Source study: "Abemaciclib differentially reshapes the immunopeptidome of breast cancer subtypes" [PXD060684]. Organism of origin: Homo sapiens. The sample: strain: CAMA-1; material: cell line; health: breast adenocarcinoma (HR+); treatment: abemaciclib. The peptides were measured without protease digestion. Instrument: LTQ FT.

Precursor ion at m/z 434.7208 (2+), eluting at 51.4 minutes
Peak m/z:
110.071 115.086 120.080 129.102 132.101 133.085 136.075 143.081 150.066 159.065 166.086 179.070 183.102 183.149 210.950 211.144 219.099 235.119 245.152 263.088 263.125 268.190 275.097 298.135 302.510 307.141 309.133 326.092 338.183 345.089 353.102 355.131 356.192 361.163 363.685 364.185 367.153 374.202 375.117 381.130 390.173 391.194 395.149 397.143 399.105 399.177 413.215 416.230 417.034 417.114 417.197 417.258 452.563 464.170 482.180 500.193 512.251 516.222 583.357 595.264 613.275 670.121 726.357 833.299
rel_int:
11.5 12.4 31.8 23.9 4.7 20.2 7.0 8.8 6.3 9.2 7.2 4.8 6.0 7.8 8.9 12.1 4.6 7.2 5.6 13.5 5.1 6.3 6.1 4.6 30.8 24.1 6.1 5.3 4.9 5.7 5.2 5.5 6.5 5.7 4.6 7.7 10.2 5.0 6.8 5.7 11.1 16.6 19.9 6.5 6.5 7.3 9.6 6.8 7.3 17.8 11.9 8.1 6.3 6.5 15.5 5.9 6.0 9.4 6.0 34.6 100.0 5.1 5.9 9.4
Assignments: {"y1": 132.101, "y3": 356.192, "y4": 413.215, "y5": 516.222, "y6": 613.275, "y6²⁺": 307.141, "y7": 726.357, "y7²⁺": 363.685, "b2": 143.081, "y3-H2O": 338.183, "y6-H2O": 595.264, "y6-H2O²⁺": 298.135, "a2": 115.086, "int PCGH": 395.149, "int PCGHS": 482.180, "imm(H)": 110.071}
What it could be:
#1 AALPCGHSL (confident, 99%)
Modified residues: none
Precursor error: -0.3 ppm
Bond coverage: 6 of 8
From protein: E3 ubiquitin-protein ligase RNF169 (RNF169, Q8NCN4)
Neutral mass: 867.427 Da
Order taken from the database: H7-S8